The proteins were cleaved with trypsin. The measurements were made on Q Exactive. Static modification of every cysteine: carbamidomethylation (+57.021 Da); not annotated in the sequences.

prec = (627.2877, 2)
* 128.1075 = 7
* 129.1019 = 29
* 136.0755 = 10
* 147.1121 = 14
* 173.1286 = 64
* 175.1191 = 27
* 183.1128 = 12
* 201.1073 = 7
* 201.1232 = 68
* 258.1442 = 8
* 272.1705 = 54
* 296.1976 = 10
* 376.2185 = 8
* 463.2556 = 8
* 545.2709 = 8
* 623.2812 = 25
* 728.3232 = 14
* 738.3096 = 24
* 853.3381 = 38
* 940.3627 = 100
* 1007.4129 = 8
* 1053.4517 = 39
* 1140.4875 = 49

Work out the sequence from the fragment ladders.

At charge 2+, a precursor m/z of 627.2877 gives a neutral mass of 1252.561 Da.

y fragments, read from the C-terminus, starting with one water and one proton (19.018):
y1 147.1121: +128.0943 = K
y3 376.2185: +229.1064 = a gap that could be Q + T
y4 463.2556: +87.0371 = S
y5 623.2812: +160.0256 = C(+57.02)
y6 738.3096: +115.0284 = D
y7 853.3381: +115.0285 = D
y8 940.3627: +87.0246 = S
y9 1053.4517: +113.0890 = L/I
y10 1140.4875: +87.0358 = S
The last y ion falls 113.08 short of MH+, which corresponds to L/I

What the steps support is LSLSDDCS<gap 229.1064>K; they leave the rest open. Leu and Ile weigh the same, so both are written L.

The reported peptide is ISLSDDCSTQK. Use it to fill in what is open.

Gap 229.1064 -> TQ (229.106)
Calculated mass 1252.561 Da; observed 1252.561 Da.

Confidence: near certain, 99%
Matched peaks:
mz,ion
147.1121,y(1)
376.2185,y(3)
463.2556,y(4)
623.2812,y(5)
738.3096,y(6)
853.3381,y(7)
940.3627,y(8)
1053.4517,y(9)
1140.4875,y(10)
201.1232,b(2)
129.1019,y(1)-H2O
258.1442,y(2)-NH3
183.1128,b(2)-H2O
296.1976,b(3)-H2O
173.1286,a(2)